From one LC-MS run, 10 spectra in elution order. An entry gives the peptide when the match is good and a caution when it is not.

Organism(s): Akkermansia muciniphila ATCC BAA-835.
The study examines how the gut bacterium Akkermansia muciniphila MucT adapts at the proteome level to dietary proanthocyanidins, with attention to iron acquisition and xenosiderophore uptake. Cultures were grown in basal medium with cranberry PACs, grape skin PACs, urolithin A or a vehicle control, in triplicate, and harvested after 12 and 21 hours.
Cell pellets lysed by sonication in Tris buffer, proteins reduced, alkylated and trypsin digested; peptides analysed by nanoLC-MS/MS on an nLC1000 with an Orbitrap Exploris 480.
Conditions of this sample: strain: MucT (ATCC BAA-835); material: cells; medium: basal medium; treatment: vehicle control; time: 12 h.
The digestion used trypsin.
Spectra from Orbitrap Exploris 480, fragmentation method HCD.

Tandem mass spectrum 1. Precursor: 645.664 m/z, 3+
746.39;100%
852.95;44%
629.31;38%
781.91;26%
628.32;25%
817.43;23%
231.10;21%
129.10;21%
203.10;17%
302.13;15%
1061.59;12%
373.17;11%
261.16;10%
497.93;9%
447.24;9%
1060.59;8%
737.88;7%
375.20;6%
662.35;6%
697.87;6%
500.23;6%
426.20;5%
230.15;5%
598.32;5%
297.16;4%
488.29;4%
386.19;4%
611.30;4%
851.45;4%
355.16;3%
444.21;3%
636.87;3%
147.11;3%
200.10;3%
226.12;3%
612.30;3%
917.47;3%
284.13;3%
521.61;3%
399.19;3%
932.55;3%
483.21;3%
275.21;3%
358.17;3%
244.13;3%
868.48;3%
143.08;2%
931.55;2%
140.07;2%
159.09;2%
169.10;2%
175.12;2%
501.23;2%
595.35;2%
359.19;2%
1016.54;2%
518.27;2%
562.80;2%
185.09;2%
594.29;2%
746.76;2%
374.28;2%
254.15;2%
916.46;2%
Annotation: 175.12 y(1) +R | 868.48 y(9) | 562.80 y(11) 2+ +QQ | 598.32 y(12) 2+ +A | 662.35 y(13) 2+ +Q | 697.87 y(14) 2+ +A | 746.39 y(15) 2+ +P | 781.91 y(16) 2+ +A | 817.43 y(17) 2+ +A | 852.95 y(18) 2+ +A | 917.47 y(19) 2+ +E | 231.10 b(2) +TE | 302.13 b(3) +A | 373.17 b(4) +A | 444.21 b(5) +A | 612.30 b(7) +PA | 851.45 y(9)-NH3 | 737.88 y(15)-NH3 2+ | 284.13 b(3)-H2O | 355.16 b(4)-H2O | 426.20 b(5)-H2O | 594.29 b(7)-H2O | 203.10 a(2) | 143.08 int(AA) | 169.10 int(AP) | 200.10 int(AQ) | 226.12 int(QP) | 297.16 int(PAQ)
Suggested sequence: TEAAAPAQAQQPATGGRGPR
Conf.: 99%
Competing matches: -
Bonds covered: 11 of 19

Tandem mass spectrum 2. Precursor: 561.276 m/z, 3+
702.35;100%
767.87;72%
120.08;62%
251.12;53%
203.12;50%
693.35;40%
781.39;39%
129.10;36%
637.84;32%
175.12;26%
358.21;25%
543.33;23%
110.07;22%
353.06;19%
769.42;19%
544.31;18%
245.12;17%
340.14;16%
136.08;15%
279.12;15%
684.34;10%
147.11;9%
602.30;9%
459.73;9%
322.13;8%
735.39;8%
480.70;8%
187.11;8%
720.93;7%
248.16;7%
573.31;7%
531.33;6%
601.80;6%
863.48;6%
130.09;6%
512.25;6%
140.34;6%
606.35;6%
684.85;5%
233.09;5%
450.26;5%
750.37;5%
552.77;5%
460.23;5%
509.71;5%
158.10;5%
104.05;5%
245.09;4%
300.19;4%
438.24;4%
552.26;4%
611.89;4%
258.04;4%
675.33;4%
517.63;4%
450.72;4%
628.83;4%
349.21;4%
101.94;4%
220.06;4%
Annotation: 147.11 y(1) +K | 248.16 y(2) +T | 349.21 y(3) +T | 450.26 y(4) +T | 606.35 y(6) +GV | 735.39 y(7) +E | 863.48 y(8) +K | 573.31 y(11) 2+ +N[Ammonia-loss]GK | 637.84 y(12) 2+ +E | 702.35 y(13) 2+ +E | 767.87 y(14) 2+ +M | 279.12 b(2) +FM | 129.10 y(1)-H2O | 130.09 y(1)-NH3 | 628.83 y(12)-H2O 2+ | 693.35 y(13)-H2O 2+ | 251.12 a(2) | 104.05 immonium M | 120.08 immonium F
Suggested sequence: FMEEN[Ammonia-loss]GKKEGVTTTK
Conf.: 70%
Competing matches: none of these (30%)

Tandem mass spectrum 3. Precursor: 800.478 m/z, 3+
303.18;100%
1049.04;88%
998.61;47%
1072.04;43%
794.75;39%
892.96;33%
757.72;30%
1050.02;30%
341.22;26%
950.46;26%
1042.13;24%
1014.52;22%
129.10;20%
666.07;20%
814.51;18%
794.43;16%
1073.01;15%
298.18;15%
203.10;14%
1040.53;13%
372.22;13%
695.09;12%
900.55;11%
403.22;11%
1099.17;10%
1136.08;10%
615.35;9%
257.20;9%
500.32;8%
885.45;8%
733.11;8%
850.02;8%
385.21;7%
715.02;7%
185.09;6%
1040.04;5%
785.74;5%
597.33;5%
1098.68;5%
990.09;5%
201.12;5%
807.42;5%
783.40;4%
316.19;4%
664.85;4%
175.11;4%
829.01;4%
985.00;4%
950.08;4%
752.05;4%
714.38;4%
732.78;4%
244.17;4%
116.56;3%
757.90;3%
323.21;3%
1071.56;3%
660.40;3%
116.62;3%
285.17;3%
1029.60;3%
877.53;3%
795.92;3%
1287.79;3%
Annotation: 244.17 y(2) +PK | 341.22 y(3) +P | 814.51 y(15) 2+ | 850.02 y(16) 2+ +A | 900.55 y(17) 2+ +T | 950.08 y(18) 2+ +V | 998.61 y(19) 2+ +P | 1042.13 y(20) 2+ +S | 695.09 y(20) 3+ | 1098.68 y(21) 2+ +I | 732.78 y(21) 3+ | 203.10 b(2) +TT | 316.19 b(3) +I | 403.22 b(4) +S | 1029.60 b(20) 2+ | 129.10 y(1)-H2O | 323.21 y(3)-H2O | 990.09 y(19)-NH3 2+ | 185.09 b(2)-H2O | 298.18 b(3)-H2O | 385.21 b(4)-H2O | 175.11 a(2) | 733.11 y(21) 3+ M+1
Suggested sequence: TTISPVTAPGKKPDRPAVKLPPK isolated at M+1
Conf.: 90%
Competing matches: -
Bonds covered: 9 of 22

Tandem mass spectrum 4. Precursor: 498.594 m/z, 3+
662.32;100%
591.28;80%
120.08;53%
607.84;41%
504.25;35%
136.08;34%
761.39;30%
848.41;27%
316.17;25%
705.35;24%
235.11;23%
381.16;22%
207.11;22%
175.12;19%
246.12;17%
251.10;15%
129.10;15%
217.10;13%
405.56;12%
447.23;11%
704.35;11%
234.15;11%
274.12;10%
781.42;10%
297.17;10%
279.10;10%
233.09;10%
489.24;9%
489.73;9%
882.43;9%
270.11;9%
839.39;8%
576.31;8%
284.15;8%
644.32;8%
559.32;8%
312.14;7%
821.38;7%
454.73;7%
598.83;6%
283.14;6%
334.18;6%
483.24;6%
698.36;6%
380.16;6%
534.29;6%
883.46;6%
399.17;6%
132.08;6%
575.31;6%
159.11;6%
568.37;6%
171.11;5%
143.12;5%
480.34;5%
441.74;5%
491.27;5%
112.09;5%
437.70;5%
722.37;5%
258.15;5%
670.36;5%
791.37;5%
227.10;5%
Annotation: 234.15 y(2) +SK | 534.29 y(5) +GKD | 559.32 y(11) 2+ | 607.84 y(12) 2+ +P | 405.56 y(12) 3+ | 279.10 b(2) +YD | 129.10 y(1)-H2O | 598.83 y(12)-H2O 2+ | 251.10 a(2) | 136.08 immonium Y
Suggested sequence: YDPGDLGKLGKDSK isolated at M+1
Conf.: 55%
Competing matches: none of these (45%)

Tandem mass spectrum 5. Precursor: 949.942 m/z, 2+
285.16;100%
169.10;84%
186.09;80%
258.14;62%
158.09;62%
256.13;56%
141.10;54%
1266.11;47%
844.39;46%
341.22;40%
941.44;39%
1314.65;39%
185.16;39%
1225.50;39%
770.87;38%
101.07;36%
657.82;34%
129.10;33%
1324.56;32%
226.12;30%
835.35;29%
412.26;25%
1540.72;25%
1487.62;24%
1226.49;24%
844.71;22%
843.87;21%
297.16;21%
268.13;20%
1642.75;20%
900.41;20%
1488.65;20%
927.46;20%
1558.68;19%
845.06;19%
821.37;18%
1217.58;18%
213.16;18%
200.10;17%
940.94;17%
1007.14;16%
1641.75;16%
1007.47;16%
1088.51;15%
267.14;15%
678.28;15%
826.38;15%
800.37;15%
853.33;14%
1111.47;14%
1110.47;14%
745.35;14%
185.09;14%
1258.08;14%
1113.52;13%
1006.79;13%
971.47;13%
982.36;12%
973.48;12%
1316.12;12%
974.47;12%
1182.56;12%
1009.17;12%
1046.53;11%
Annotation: 258.14 y(3) +PAA | 853.33 y(9) | 982.36 y(10) +E | 1110.47 y(11) +K | 1225.50 y(12) +D | 1324.56 y(13) +V | 1487.62 y(14) +Y | 1558.68 y(15) +A | 843.87 y(16) 2+ +Q | 900.41 y(17) 2+ +I | 213.16 b(2) +VI | 341.22 b(3) +Q | 412.26 b(4) +A | 1046.53 b(9) | 1641.75 b(15) | 821.37 b(15) 2+ | 835.35 y(16)-NH3 2+ | 185.16 a(2) | 940.94 precursor-H2O 2+ | 941.44 precursor-NH3 2+ | 101.07 immonium Q | 1111.47 y(11) M+1 | 1642.75 b(15) M+1
Suggested sequence: VIQAYVDKENGGSEEPAA plus a sodium ion in place of a proton (+21.982 Da), site not determined
Conf.: 90%
Competing matches: -

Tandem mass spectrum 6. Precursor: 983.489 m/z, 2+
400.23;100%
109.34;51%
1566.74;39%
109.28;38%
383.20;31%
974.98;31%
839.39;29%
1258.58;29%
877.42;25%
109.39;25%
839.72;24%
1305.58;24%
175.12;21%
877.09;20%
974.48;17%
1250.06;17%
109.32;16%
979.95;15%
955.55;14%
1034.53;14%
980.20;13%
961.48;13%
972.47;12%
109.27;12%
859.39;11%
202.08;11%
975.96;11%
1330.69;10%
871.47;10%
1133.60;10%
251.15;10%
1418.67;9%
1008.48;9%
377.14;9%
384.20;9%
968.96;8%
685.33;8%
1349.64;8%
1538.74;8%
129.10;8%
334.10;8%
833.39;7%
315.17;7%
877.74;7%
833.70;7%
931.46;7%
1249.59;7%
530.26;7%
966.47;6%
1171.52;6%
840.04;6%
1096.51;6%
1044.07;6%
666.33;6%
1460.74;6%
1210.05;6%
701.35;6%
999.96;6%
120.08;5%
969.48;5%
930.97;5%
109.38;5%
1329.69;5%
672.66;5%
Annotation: 175.12 y(1) +R | 400.23 y(4) +PGA | 701.35 y(7) +ATE | 871.47 y(9) +GL | 1034.53 y(10) +Y | 1133.60 y(11) +V | 202.08 b(2) +SN | 315.17 b(3) +L | 1566.74 b(14) | 383.20 y(4)-NH3 | 1329.69 y(13)-NH3 | 1460.74 y(14)-NH3 | 930.97 y(17)-H2O 2+ | 931.46 y(17)-NH3 2+ | 1538.74 a(14) | 974.48 precursor-H2O 2+ | 974.98 precursor-NH3 2+
Suggested sequence: SNLC[Propionamide]MGRVYGLATEPGAR
Conf.: 40%
Competing matches: none of these (60%)

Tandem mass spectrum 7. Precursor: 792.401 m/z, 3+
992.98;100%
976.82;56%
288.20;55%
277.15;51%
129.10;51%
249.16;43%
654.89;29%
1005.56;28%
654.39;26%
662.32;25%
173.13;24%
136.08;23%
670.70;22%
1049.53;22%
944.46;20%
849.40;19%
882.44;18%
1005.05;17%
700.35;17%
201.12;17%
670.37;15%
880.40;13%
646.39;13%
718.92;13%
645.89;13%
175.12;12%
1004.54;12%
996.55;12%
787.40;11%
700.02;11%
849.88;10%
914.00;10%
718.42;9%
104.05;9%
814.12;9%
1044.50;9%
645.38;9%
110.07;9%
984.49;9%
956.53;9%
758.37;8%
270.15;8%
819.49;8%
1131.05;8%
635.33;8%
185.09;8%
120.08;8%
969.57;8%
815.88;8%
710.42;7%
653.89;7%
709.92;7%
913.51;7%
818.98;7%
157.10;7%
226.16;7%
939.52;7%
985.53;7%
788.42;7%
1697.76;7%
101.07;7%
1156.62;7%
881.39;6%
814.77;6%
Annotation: 175.12 y(1) +R | 288.20 y(2) +L | 635.33 y(10) 2+ | 758.37 y(12) 2+ +MD | 815.88 y(13) 2+ +D | 880.40 y(14) 2+ +E | 944.46 y(15) 2+ +K | 992.98 y(16) 2+ +P | 662.32 y(16) 3+ | 1049.53 y(17) 2+ +L | 700.02 y(17) 3+ | 1131.05 y(18) 2+ +Y | 277.15 b(2) +IY | 249.16 a(2) | 104.05 immonium M | 120.08 immonium F | 136.08 immonium Y | 700.35 y(17) 3+ M+1
Suggested sequence: IYLPKEDMDRFGYTLEDLR isolated at M+1
Conf.: 99%
Competing matches: -
Bonds covered: 10 of 18

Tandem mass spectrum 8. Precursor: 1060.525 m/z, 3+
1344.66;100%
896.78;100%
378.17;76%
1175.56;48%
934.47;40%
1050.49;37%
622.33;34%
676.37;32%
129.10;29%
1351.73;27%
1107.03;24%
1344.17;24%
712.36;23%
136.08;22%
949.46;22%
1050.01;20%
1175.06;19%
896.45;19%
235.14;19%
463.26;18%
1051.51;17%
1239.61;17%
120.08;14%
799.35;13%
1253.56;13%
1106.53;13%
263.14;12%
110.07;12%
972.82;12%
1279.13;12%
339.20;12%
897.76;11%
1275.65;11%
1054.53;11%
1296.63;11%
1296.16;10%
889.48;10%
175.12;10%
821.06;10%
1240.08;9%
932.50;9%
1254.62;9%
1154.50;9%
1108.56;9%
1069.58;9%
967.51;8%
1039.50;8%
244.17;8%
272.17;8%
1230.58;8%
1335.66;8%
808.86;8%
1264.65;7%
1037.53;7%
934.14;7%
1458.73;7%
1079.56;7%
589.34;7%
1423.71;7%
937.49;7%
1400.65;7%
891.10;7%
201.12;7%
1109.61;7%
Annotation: 175.12 y(1) +R | 622.33 y(5) | 937.49 y(8) +VTD | 1423.71 y(12) | 712.36 y(12) 2+ | 949.46 y(16) 2+ | 1050.49 y(18) 2+ +SD | 1107.03 y(19) 2+ +I | 1175.56 y(20) 2+ +H | 1239.61 y(21) 2+ +Q | 1344.66 y(23) 2+ +PL | 934.47 y(24) 3+ +I | 1458.73 y(25) 2+ +D | 972.82 y(25) 3+ | 263.14 b(2) +YV | 378.17 b(3) +D | 1279.13 b(22) 2+ | 1335.66 y(11)-NH3 | 1230.58 y(21)-H2O 2+ | 1264.65 b(11)-NH3 | 235.14 a(2) | 1054.53 precursor-NH3 3+ | 201.12 int(IS) | 339.20 int(PLQ) | 110.07 immonium H | 136.08 immonium Y
Suggested sequence: YVDIPLQHISDN[Deamidated]MLDAMQRVTDGNYIR isolated at M+1
Conf.: 75%
Competing matches: YVDIPLQHISDNMLDAMQRVTDGNYIR isolated at M+2 (15%)
A deamidated peptide is hard to tell from a heavier isotope of the unmodified one.

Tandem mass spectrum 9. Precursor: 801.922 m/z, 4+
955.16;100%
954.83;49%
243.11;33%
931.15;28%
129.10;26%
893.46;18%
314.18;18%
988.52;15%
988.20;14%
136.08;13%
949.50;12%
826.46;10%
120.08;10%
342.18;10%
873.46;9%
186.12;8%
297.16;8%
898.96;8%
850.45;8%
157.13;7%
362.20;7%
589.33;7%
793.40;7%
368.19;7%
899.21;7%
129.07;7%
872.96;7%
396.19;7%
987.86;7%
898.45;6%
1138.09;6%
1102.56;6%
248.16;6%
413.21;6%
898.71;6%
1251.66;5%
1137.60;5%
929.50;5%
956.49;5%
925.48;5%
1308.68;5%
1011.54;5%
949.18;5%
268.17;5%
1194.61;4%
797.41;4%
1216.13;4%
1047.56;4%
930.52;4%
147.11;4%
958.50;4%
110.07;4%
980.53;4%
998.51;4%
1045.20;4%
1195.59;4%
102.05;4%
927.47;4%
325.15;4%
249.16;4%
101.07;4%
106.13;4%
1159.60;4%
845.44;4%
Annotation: 147.11 y(1) +K | 248.16 y(2) +T | 362.20 y(3) +N | 589.33 y(5) +NI | 850.45 y(23) 3+ | 893.46 y(24) 3+ +E | 931.15 y(25) 3+ +L | 954.83 y(26) 3+ +A | 987.86 y(27) 3+ +V | 129.07 b(2) +AG | 243.11 b(3) +N | 342.18 b(4) +V | 413.21 b(5) +A | 129.10 y(1)-H2O | 325.15 b(4)-NH3 | 396.19 b(5)-NH3 | 101.07 a(2) | 314.18 a(4) | 797.41 precursor-NH3 4+ | 102.05 immonium E | 120.08 immonium F | 955.16 y(26) 3+ M+1 | 988.20 y(27) 3+ M+1
Suggested sequence: AGNVALEEVIMALRTRAGQFGDVTDNINTK isolated at M+1
Conf.: 90%
Competing matches: -
Bonds covered: 10 of 29

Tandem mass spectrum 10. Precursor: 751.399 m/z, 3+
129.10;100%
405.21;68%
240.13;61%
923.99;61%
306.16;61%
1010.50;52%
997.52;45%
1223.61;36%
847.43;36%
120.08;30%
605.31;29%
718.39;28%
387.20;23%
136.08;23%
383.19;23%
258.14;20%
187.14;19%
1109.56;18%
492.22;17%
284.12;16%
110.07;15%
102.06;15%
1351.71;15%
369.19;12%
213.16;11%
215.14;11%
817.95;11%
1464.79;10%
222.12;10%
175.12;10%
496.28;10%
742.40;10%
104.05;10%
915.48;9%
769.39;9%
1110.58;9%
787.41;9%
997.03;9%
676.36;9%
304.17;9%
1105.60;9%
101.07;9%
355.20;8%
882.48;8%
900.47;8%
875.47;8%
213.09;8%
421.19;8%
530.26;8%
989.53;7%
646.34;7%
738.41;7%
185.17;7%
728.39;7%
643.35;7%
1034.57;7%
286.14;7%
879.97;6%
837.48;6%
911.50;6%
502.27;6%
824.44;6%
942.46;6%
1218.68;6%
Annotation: 175.12 y(1) +R | 306.16 y(2) +M | 421.19 y(3) +D | 492.22 y(4) +A | 605.31 y(5) +L | 718.39 y(6) +I | 847.43 y(7) +E | 1010.50 y(8) +Y | 1109.56 y(9) +V | 1223.61 y(10) +N | 1351.71 y(11) +K | 676.36 y(11) 2+ | 1464.79 y(12) +L | 817.95 y(14) 2+ +AV | 875.47 y(15) 2+ +D | 923.99 y(16) 2+ +P | 997.52 y(17) 2+ +F | 258.14 b(2) +EK | 405.21 b(3) +F | 502.27 b(4) +P | 915.48 y(16)-NH3 2+ | 240.13 b(2)-H2O | 387.20 b(3)-H2O | 769.39 b(7)-H2O | 102.06 a(1) | 185.17 int(VL-CO) | 213.09 int(PD) | 213.16 int(VL) | 284.12 int(PDA) | 286.14 int(DAV) | 383.19 int(PDAV) | 496.28 int(PDAVL) | 104.05 immonium M | 120.08 immonium F | 136.08 immonium Y
Suggested sequence: EKFPDAVLKNVYEILADMR isolated at M+1
Conf.: 99%
Competing matches: -
Bonds covered: 16 of 18